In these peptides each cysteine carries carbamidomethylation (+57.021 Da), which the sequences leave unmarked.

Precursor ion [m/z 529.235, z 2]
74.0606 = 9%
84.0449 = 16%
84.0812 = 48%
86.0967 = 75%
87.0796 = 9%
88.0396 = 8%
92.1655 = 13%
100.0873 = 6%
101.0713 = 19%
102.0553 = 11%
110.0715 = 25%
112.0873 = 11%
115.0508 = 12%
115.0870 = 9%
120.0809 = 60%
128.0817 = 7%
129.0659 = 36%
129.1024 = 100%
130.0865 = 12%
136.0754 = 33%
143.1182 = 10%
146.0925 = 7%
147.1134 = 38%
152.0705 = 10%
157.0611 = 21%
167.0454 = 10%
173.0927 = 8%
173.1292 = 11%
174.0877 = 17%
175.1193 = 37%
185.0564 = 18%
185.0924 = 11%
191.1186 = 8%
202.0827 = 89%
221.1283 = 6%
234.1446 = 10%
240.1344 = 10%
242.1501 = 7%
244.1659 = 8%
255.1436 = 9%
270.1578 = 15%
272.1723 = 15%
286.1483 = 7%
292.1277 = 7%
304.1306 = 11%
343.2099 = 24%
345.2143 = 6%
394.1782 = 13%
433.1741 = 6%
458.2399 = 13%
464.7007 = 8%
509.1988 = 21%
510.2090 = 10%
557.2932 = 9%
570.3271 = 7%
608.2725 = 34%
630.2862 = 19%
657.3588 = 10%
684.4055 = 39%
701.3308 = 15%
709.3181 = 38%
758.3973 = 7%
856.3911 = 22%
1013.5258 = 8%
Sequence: NSFTVDCSK
How sure: moderate
Competing matches: SNFTVDCSK [very weak]
More than one peptide fits the precursor and some of the fragments.
Precursor neutral mass: 1056.455 Da
Annotation, taking the likeliest candidate: 74.0606 [immonium T]; 84.0812 [immonium K-NH3]; 88.0396 [immonium D]; 120.0809 [immonium F]; 129.1024 [y1-H2O]; 130.0865 [y1-NH3]; 147.1134 [y1]; 174.0877 [a2]; 185.0564 [b2-NH3]; 202.0827 [b2]; 234.1446 [y2]; 394.1782 [y3]; 433.1741 [b4-NH3]; 509.1988 [y4]; 608.2725 [y5]; 709.3181 [y6]; 856.3911 [y7]

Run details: Species: Mus musculus. Conditions of this sample: material: brain tryptic digest; dose: 100 ng peptide injected. Cleavage enzyme: trypsin. Instrument = Q Exactive; fragmentation = HCD.